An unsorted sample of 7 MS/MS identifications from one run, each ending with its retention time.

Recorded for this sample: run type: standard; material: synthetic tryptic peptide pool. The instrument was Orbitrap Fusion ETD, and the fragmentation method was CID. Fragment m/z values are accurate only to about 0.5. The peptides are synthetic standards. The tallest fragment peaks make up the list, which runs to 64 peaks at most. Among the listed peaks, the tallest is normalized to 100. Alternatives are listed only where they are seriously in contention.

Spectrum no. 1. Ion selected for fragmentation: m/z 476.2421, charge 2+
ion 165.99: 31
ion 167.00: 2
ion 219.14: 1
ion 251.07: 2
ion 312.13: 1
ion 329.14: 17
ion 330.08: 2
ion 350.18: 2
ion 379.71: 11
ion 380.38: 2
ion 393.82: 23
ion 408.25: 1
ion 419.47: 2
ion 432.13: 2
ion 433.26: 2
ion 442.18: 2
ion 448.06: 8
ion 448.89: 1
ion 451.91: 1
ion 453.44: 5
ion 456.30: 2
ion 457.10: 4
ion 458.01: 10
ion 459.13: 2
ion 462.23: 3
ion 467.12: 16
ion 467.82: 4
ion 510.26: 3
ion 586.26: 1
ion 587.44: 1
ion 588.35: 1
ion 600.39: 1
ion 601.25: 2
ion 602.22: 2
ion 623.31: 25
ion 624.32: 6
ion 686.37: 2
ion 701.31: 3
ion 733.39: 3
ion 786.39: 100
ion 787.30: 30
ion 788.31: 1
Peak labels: 786.39: b6+; 165.99: y1+; 787.30: b6+ 13C; 623.31: b5+; 393.82: b6++; 329.14: y2+; 467.12: precursor-H2O++; 624.32: b5+ 13C; 510.26: b4+; 701.31: y5+; 442.18: y3+
Hits:
* IHVC[Carbamidomethyl]LYF - 99%
RT: 45.6 min

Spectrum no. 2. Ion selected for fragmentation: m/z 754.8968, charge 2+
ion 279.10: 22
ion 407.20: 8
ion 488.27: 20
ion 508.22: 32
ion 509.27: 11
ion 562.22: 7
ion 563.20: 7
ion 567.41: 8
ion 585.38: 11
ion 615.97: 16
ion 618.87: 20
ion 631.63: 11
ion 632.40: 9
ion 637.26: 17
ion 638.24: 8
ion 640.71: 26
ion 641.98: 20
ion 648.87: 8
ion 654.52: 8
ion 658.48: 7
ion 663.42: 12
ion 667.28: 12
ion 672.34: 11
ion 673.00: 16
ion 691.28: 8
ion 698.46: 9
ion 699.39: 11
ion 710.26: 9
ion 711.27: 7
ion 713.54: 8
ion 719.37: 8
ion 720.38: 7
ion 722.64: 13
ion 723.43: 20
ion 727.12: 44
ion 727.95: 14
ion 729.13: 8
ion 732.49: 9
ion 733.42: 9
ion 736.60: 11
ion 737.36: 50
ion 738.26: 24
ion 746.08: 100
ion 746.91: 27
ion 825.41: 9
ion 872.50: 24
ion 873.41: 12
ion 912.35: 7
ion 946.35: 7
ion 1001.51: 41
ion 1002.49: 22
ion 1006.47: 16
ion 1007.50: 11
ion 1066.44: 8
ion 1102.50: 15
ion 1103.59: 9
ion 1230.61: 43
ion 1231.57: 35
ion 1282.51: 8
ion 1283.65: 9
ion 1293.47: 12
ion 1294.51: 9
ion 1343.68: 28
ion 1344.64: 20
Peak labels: 746.08: precursor-H2O++; 1230.61: b11+; 1001.51: b9+; 1231.57: b11+ 13C; 508.22: y4+; 1343.68: b12+; 872.50: b8+; 1002.49: b9+ 13C; 279.10: y2+; 1344.64: b12+ 13C; 641.98: y11++; 637.26: y5+; 615.97: b11++; 1102.50: b10+; 873.41: b8+ 13C; 672.34: b12++; 509.27: y4+ 13C; 1103.59: b10+ 13C; 698.46: y12++; 1282.51: y11+; 1066.44: y9+; 407.20: y3+; 638.24: y5+ 13C
Hits:
* IISETSKIETQIM[Oxidation] - 99%
RT: 30.3 min

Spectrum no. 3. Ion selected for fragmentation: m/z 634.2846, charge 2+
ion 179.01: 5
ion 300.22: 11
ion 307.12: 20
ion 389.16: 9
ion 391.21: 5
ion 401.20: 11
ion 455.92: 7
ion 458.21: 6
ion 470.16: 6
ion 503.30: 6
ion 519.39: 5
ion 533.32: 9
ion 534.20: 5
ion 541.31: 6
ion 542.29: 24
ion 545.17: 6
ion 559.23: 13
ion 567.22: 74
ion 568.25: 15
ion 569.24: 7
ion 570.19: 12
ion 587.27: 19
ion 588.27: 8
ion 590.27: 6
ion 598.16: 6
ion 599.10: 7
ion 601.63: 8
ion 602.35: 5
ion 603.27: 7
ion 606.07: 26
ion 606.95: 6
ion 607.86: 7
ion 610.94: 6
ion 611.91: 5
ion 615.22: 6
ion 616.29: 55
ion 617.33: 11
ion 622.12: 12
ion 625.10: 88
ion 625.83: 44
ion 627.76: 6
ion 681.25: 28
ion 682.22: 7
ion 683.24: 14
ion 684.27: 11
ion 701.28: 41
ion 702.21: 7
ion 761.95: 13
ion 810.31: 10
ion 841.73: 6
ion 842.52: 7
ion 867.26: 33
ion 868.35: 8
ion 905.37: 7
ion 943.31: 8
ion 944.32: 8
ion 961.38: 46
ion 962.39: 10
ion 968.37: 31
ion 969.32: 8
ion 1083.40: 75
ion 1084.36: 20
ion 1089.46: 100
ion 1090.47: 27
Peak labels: 1089.46: b10+; 625.10: precursor-H2O++; 1083.40: y9+; 567.22: y4+; 961.38: b9+; 701.28: b7+; 867.26: y7+; 968.37: y8+; 681.25: y5+; 1090.47: b10+ 13C; 542.29: y9++; 307.12: y2+; 1084.36: y9+ 13C; 587.27: b6+; 568.25: y4+ 13C; 683.24: b7-H2O+; 559.23: a6+; 401.20: b4+; 300.22: b3+; 962.39: b9+ 13C; 810.31: y6+; 533.32: y9-H2O++; 868.35: y7+ 13C; 943.31: b9-H2O+; 969.32: y8+ 13C; 588.27: b6+ 13C; 702.21: b7+ 13C; 682.22: y5+ 13C; 470.16: y3+; 458.21: b5+; 179.01: y1+
Hits:
* AIDTGENPYKC[Carbamidomethyl] - 99%
RT: 21.1 min

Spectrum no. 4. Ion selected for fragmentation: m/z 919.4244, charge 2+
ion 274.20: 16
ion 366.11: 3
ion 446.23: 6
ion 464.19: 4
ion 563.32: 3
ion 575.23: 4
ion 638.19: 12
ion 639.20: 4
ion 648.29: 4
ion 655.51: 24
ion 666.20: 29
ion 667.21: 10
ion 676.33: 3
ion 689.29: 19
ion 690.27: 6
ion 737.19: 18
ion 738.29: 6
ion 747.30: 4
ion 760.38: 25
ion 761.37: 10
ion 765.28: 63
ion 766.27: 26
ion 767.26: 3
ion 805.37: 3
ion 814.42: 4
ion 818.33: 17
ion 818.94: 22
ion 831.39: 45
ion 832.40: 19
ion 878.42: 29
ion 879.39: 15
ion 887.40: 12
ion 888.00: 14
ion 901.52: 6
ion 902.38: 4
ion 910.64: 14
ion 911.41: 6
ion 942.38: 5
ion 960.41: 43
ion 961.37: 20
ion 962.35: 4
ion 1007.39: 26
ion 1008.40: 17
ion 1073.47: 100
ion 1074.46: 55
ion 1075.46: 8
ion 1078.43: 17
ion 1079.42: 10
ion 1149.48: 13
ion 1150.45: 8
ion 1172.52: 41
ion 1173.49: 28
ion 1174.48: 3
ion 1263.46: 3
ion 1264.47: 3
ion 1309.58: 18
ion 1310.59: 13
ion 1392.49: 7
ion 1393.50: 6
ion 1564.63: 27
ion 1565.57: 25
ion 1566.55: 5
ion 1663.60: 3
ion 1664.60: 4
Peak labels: 1073.47: y10+; 765.28: b6+; 1074.46: y10+ 13C; 831.39: y8+; 960.41: y9+; 1172.52: y11+; 878.42: b7+; 666.20: b5+; 1173.49: y11+ 13C; 1564.63: b14+; 1007.39: b8+; 766.27: b6+ 13C; 1565.57: b14+ 13C; 760.38: y7+; 655.51: y12++; 961.37: y9+ 13C; 832.40: y8+ 13C; 689.29: y6+; 1309.58: y12+; 737.19: y13++ or a6+; 1008.40: b8+ 13C; 1078.43: b9+; 818.33: y14++; 274.20: y2+; 879.39: b7+ 13C; 910.64: precursor-H2O++; 1149.48: b10+; 1310.59: y12+ 13C; 638.19: a5+; 667.21: b5+ 13C; 1079.42: b9+ 13C; 761.37: y7+ 13C; 1150.45: b10+ 13C; 1392.49: b12+; 1393.50: b12+ 13C; 446.23: y4+; 690.27: y6+ 13C; 942.38: y9-H2O+; 648.29: b5-H2O+; 575.23: y5+; 1664.60: b15+ 13C; 747.30: b6-H2O+; 814.42: y8-NH3+; 1263.46: b11+; 1264.47: b11+ 13C; 1663.60: b15+; 366.11: b3+
Hits:
* SDYYHVLEAANEGDVR - 99%
RT: 33.3 min

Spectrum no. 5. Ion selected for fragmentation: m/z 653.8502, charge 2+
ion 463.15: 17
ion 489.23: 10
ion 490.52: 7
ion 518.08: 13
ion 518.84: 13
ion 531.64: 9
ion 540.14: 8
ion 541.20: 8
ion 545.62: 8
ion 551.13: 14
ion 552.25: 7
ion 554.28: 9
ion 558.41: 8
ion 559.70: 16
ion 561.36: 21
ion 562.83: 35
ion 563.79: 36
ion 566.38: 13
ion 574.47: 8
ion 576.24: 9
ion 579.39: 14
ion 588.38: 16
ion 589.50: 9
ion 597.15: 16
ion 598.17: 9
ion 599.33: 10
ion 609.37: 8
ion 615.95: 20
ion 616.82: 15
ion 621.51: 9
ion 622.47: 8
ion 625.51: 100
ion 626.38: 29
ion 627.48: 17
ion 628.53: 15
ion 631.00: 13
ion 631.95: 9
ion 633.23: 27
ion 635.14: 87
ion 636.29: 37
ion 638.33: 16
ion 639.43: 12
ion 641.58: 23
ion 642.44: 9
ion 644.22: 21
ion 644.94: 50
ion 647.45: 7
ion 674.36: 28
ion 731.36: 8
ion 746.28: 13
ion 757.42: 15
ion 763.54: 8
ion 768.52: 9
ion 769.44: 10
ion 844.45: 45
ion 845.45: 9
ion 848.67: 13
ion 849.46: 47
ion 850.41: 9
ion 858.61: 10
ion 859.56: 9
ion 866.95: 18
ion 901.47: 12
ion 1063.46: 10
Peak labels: 644.94: precursor-H2O++; 844.45: b8+; 674.36: b6+; 633.23: y7+; 561.36: b5+; 463.15: y5+; 746.28: y8+; 901.47: b9+; 1063.46: y11+; 576.24: y6+; 845.45: b8+ 13C; 731.36: b7+
Hits:
* SRLGFLGLGGC[Carbamidomethyl]GL - 99%
RT: 49.1 min

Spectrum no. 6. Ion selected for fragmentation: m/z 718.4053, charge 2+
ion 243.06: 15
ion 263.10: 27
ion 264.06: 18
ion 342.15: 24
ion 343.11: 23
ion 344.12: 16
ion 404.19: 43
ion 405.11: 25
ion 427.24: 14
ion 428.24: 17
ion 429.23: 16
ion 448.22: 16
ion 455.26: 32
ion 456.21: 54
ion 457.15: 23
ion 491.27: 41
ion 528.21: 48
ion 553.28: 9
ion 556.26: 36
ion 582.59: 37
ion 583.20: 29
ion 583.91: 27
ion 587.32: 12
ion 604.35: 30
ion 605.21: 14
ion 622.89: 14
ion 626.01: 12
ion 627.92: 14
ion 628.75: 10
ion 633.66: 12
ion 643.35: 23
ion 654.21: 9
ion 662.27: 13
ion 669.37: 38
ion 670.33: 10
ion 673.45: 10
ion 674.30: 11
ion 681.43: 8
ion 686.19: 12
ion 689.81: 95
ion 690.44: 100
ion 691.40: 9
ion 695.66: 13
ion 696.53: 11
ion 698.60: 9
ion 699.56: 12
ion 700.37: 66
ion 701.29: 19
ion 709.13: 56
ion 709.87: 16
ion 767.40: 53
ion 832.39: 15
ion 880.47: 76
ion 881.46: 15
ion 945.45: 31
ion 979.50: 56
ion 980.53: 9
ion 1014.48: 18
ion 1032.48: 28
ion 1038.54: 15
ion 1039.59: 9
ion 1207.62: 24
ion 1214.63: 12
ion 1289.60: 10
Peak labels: 880.47: y8+; 709.13: precursor-H2O++; 979.50: y9+; 767.40: y7+; 404.19: y4+; 491.27: y5+; 669.37: b6+; 556.26: b5+; 945.45: b8+; 604.35: y6+; 1032.48: b9+; 1207.62: y11+; 457.15: b4+; 1014.48: b9-H2O+; 344.12: b3+; 881.46: y8+ 13C; 832.39: b7+; 605.21: y6+ 13C; 1214.63: b11-H2O+; 587.32: y6-NH3+; 1289.60: b12+; 670.33: b6+ 13C; 980.53: y9+ 13C
Hits:
* VEDIVIYLSSLGK - 99%
RT: 53.6 min

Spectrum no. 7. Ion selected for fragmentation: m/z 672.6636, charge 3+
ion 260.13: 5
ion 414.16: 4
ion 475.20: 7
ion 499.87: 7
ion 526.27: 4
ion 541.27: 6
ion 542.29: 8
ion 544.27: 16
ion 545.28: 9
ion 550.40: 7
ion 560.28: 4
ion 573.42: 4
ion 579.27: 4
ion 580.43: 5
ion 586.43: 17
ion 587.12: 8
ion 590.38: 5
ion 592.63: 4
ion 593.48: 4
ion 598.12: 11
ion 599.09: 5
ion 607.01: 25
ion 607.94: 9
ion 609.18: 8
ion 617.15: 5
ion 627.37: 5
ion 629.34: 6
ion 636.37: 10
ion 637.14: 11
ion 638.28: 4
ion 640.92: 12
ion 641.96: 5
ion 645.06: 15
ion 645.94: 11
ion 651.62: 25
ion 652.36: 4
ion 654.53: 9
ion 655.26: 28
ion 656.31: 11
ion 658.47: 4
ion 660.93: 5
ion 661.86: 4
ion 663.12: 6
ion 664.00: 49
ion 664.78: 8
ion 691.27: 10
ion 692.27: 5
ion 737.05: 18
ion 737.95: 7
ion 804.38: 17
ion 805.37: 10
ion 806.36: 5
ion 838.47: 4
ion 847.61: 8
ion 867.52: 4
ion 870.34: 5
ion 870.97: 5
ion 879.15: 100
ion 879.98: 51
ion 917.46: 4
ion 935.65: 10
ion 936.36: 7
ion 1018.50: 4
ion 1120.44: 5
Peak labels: 879.15: y14++; 607.01: b10++; 737.05: b12++; 804.38: y6+; 586.43: y14+++; 544.27: y4+; 637.14: b5-NH3+ or y10-H2O++; 598.12: b10-H2O++ or b10-NH3++; 805.37: y6+ 13C; 691.27: y5+; 935.65: b15++; 636.37: b5-H2O+; 654.53: b11-H2O++ or b5+; 550.40: b9++; 499.87: b8++; 692.27: y5+ 13C; 260.13: b2+; 917.46: y7+; 526.27: y4-H2O+; 1018.50: y8+; 838.47: b7+
Hits:
* MKPHC[Carbamidomethyl]AIC[Carbamidomethyl]TLLM[Oxidation]PYHK - 99%
RT: 29.9 min